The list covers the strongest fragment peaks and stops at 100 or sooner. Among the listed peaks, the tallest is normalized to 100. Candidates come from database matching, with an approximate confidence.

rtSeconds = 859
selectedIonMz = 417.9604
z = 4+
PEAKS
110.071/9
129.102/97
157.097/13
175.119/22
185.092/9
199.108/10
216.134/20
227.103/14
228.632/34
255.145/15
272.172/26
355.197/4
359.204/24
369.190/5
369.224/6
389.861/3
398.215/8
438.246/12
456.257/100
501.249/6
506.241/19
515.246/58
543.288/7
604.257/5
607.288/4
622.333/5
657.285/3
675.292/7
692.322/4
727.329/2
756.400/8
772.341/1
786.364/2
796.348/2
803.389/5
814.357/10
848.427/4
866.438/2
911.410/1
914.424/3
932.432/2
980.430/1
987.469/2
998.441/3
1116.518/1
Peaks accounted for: y1 at 175.119, y2 at 272.172, y3 at 359.204, y4 at 456.257, y4++ at 228.632, y5 at 543.288, y8 at 866.438, b2 at 216.134, b6 at 604.257, b7 at 675.292, b8 at 803.389, b10++ at 515.246, b12++ at 607.288, y2-NH3 at 255.145, y4-H2O at 438.246, y6-H2O at 622.333, y8-H2O at 848.427, b2-NH3 at 199.108, b7-H2O at 657.285, b8-NH3 at 786.364, b10-H2O++ at 506.241, int. PS-CO at 157.097, int. PS at 185.092, int. PE at 227.103, int. KPE at 355.197
Best hit: SKSDGEAKPEPSPSPR
P(correct): 0.98
PTMs: none
Molecular formula: C69H113N21O27
Calculated mass: 1667.8115 Da
Precursor error: +0.6 ppm
Matched intensity: 71%
From protein: DNA (cytosine-5)-methyltransferase 1 (DNMT1, P26358)
Neutral mass: 1667.812 Da
Order not fixed by the main ion series: S1-K2, S3-E6, P9-E10

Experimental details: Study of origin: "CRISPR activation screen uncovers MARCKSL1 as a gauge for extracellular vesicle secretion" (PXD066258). Sample species: Homo sapiens. Enzyme used for proteolysis: trypsin. The method of fragmentation was HCD.